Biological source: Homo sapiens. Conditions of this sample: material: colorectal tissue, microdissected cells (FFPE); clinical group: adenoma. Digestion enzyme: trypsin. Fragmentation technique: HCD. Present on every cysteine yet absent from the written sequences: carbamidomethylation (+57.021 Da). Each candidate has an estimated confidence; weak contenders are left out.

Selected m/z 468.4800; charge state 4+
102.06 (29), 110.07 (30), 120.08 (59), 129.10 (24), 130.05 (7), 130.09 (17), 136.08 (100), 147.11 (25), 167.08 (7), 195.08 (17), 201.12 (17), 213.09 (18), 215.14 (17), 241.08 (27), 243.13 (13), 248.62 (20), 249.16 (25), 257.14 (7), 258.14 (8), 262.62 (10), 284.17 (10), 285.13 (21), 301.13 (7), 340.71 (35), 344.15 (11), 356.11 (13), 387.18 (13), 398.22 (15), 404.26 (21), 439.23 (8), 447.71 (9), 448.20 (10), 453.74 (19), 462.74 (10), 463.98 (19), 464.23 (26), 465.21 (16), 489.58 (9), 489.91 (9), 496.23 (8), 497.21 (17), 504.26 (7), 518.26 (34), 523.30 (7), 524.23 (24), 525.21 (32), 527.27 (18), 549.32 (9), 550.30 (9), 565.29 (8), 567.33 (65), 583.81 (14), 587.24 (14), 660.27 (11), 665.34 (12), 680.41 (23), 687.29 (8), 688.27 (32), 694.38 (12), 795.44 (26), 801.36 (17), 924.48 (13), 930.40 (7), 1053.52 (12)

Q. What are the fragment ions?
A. 102.06: Imm-E | 110.07: Imm-H | 120.08: Imm-F | 129.10: y1-H2O | 130.09: y1-NH3 | 136.08: Imm-Y | 147.11: y1 | 215.14: int. IE-CO | 241.08: b2-NH3 | 243.13: int. IE | 257.14: int. FH-CO | 262.62: b4-H2O++ | 284.17: y4++ | 285.13: int. FH | 301.13: int. HY | 340.71: y5++ | 344.15: b5-H2O++ | 398.22: y6++ | 404.26: y3 | 448.20: int. FHY | 453.74: y7-H2O++ | 462.74: y7++ | 463.98: precursor-H2O++++ | 464.23: precursor-NH3++++ | 465.21: b7-H2O++ | 489.58: y11+++ | 489.91: y11+++ isotope | 518.26: y8-H2O++ | 524.23: b4-H2O | 525.21: b4-NH3 | 527.27: y8++ | 549.32: y4-H2O | 550.30: y4-NH3 | 567.33: y4 | 583.81: y9++ | 587.24: b9-H2O++ | 665.34: y10++ | 680.41: y5 | 687.29: b5-H2O | 688.27: b5-NH3 | 795.44: y6 | 801.36: b6-NH3 | 924.48: y7 | 930.40: b7-NH3 | 1053.52: y8

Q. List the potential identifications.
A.
#1 QEFHYIEEDLYRTK	99%

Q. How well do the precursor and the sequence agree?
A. Compared with the calculated m/z (468.4797), the error amounts to +0.6 ppm.

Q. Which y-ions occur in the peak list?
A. y1, y3, y4, y5, y6, y7, y8, y9, y10 and y11.

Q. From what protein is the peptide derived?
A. Golgin subfamily A member 5 (GOLGA5, Q8TBA6), residues 540 to 553.

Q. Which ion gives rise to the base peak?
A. The signal at m/z 136.08 corresponds to Imm-Y, namely the immonium ion of tyrosine.